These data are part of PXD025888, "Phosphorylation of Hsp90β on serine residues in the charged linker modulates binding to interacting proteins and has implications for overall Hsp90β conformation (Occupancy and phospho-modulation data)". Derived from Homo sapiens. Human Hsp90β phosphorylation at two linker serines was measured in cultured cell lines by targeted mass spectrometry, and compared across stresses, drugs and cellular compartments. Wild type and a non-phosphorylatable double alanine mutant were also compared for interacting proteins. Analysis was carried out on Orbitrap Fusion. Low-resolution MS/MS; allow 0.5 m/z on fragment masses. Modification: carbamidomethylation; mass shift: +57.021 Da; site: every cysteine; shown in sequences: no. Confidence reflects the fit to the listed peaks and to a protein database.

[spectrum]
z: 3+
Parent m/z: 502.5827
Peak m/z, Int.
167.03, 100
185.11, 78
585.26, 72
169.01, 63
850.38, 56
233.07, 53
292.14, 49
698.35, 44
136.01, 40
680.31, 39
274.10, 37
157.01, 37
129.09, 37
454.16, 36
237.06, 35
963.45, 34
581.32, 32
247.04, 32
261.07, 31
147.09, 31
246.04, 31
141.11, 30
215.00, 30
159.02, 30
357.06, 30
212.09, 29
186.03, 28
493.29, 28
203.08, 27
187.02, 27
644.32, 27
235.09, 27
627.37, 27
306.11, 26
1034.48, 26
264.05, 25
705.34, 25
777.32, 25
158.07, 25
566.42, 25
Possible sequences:
* EMNPALGIDCLHK[Label:13C(6)15N(2)] (99%)
Modified residues: a heavy SILAC label on K13
Formula: C57[13C]6H104N16[15N]2O20S2
Calculated monoisotopic mass: 1504.7258 Da
Intensity explained: 30%
Protein: T-complex protein 1 subunit epsilon (CCT5, P48643)
Organism: Homo sapiens
Precursor neutral mass: 1504.726 Da
Residues whose order the peaks leave open: E1-M2, G7-I8, D9-C10, H12-K13
Peak assignments:
203.08  y3++
233.07  a2+
261.07  b2+
274.10  y2-H2O+
292.14  y2+
357.06  b3-H2O+ or b7++
454.16  b4-H2O+
566.42  y10++
680.31  y5+
850.38  y7+
963.45  y8+
1034.48  y9+